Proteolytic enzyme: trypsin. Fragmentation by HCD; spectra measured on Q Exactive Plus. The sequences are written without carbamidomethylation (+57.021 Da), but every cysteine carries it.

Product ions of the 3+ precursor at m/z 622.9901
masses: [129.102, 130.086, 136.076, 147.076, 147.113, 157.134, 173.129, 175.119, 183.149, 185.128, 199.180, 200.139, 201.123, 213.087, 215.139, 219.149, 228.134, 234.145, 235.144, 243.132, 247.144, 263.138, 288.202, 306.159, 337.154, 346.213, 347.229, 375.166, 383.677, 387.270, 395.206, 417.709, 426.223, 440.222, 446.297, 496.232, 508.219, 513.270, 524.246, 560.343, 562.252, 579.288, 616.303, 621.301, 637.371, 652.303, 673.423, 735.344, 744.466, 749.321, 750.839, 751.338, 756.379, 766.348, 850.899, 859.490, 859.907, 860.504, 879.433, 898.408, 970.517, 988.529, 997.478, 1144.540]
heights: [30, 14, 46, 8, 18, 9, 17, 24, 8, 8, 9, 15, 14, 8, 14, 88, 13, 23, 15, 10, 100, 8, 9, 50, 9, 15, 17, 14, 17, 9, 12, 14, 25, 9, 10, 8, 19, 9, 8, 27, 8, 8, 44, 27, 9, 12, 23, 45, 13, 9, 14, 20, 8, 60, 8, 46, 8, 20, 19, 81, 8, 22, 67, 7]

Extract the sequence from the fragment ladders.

Taking the precursor at m/z 622.9901 with its charge of 3+, we get a neutral mass of 1865.948 Da.

y series (read from the C-terminus; start 19.018, water plus a proton):
y1 147.113: +128.095 = K
y2 234.145: +87.032 = S
y3 347.229: +113.084 = L/I
y4 446.297: +99.068 = V
y5 560.343: +114.046 = N
y6 673.423: +113.080 = L/I
y7 744.466: +71.043 = A
y8 859.490: +115.024 = D
y9 988.529: +129.039 = E
Last y ion to whole peptide (MH+): 878.43 = residues not identified by this step

b fragments, read from the N-terminus, starting with one proton (1.007):
b 395.206: +394.199 = residues not identified by this step
b 524.246: +129.040 = E
b 652.303: +128.057 = Q
b 766.348: +114.045 = N
b 879.433: +113.085 = L/I

So far the sequence reads <394.199>EQNLEDALNVLSK, with masses in place of the unread parts. Mass does not tell L from I, so L stands for either.

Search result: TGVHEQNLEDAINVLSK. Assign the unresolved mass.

394.199: TGVH, 394.196 by calculation
The whole peptide comes to 1865.948 Da, against 1865.948 measured.

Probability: 99%
Labelled peaks: y1 at 147.113, y2 at 234.145, y3 at 347.229, y4 at 446.297, y5 at 560.343, y6 at 673.423, y7 at 744.466, y8 at 859.490, y9 at 988.529, b4 at 395.206, b5 at 524.246, b6 at 652.303, b7 at 766.348, b7²⁺ at 383.677, b8 at 879.433, b8²⁺ at 440.222, b10²⁺ at 562.252, y1-H2O at 129.102, y1-NH3 at 130.086, y4-NH3²⁺ at 215.139, y9-H2O at 970.517, b7-NH3 at 749.321, b7-NH3²⁺ at 375.166, b9-NH3²⁺ at 496.232
Likely also present: VFVYNLSDMR (2+, m/z 622.31): y1 at 175.119, b2 at 247.144, y2 at 306.159, b3 at 346.213, y4 at 508.219, y5 at 621.301, y6 at 735.344, y7 at 898.408, y8 at 997.478, y9 at 1144.540